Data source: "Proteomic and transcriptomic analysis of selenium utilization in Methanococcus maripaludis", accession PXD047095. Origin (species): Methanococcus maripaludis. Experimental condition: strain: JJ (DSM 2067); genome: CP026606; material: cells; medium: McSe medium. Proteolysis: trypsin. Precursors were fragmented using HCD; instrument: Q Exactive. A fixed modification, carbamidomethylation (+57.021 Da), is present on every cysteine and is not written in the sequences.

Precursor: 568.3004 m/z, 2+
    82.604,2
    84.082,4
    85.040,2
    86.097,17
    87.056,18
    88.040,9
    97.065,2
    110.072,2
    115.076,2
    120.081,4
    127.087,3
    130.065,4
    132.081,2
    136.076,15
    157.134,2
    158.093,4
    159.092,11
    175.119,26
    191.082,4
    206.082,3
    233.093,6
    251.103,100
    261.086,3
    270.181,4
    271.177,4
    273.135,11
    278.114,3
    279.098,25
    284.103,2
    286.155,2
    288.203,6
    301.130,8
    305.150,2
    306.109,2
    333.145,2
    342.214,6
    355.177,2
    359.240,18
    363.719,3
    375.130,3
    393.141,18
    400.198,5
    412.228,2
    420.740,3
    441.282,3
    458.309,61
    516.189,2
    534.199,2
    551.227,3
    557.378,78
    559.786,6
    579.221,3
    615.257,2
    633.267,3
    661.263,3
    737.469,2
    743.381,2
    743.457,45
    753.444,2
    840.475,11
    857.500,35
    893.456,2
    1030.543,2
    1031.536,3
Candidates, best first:
1. DYNWVVALR - very high
Modified residues: none
Chemical formula: C53H78N14O14
Precursor mass error: +3.6 ppm
Cleavages seen: 7 of 8
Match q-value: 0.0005
Source protein: GMP synthase [glutamine-hydrolyzing] subunit B (guaAB, Q6LYU3)
Organism: Methanococcus maripaludis
Precursor neutral mass: 1134.586 Da
Peaks accounted for: imm. L/I = 86.097, imm. N = 87.056, a(1) = 88.040, imm. Y = 136.076, y(1)-NH3 = 158.093, imm. W = 159.092, y(1) = 175.119, a(2) = 251.103, b(2)-H2O = 261.086, internal-VVA = 270.181, y(2)-NH3 = 271.177, internal-NW-CO = 273.135, internal-YN = 278.114, b(2) = 279.098, internal-WV = 286.155, y(2) = 288.203, internal-NW = 301.130, y(3)-NH3 = 342.214, y(3) = 359.240, y(6)-NH3++ = 363.719, b(3)-H2O = 375.130, b(3) = 393.141, internal-NWV = 400.198, y(7)-NH3++ = 420.740, y(4)-NH3 = 441.282, y(4) = 458.309, a(4) = 551.227, y(5) = 557.378, parent-NH3++ = 559.786, b(4) = 579.221, b(5)-NH3 = 661.263, y(6) = 743.457, y(7)-NH3 = 840.475, y(7) = 857.500